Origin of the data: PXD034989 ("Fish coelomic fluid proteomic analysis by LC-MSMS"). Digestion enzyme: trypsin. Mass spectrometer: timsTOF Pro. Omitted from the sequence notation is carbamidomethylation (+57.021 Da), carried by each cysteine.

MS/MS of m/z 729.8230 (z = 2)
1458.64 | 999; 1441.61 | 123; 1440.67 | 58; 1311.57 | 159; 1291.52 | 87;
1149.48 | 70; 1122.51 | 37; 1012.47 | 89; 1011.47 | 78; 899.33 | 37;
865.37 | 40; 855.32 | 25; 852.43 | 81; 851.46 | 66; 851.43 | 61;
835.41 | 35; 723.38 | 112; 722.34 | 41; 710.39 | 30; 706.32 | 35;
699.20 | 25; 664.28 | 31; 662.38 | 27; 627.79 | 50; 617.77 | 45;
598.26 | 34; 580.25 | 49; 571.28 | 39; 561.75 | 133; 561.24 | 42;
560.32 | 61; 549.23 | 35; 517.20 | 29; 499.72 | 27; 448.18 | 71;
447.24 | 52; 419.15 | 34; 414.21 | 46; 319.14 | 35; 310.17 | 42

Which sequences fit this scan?
FGDQCQYLHYK
How sure: 99%
Competing matches: n/a

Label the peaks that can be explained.
310.17 is y2, 447.24 is y3, 560.32 is y4, 723.38 is y5, 851.43 is y6, 1011.47 is y7, 627.79 is y9²⁺, 1311.57 is y10, 448.18 is b4, 899.33 is b7, 1149.48 is b9, 1122.51 is y8-NH3, 561.75 is y8-NH3²⁺, 1458.64 is precursor, 1012.47 is y7+i

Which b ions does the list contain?
b4, b7 and b9.

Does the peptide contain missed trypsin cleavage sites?
None present.